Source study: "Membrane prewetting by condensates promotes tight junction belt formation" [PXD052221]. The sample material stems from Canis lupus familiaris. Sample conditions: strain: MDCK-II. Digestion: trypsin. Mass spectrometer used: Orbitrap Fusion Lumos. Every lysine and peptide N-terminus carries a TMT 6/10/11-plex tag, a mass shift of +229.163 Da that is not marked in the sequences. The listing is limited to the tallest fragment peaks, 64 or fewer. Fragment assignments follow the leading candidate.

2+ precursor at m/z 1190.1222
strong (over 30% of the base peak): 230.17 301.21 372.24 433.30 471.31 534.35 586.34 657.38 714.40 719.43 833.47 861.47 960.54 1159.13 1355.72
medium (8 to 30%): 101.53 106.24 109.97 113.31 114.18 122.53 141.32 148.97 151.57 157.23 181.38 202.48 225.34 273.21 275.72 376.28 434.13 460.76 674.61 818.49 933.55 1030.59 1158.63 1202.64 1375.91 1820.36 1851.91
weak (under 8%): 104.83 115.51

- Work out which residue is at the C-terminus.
  That is lysine (K).

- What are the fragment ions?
    376.28 y1 +K
  433.30 y2 +G
  534.35 y3 +T
  719.43 y5 +GQ
  818.49 y6 +V
  301.21 b1 +A
  372.24 b2 +A
  471.31 b3 +V
  586.34 b4 +D
  657.38 b5 +A
  714.40 b6 +G
  861.47 b7 +F
  960.54 b8 +V
  1355.72 y11-CH4SO
  273.21 a1
  833.47 a7
  230.17 cleaved tag

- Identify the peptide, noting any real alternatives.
  AAVDAGFVPNDM(ox)QVGQTGK
Probability: 0.99
Lower-ranked matches: none close

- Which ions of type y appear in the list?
  y1, y2, y3, y5 and y6.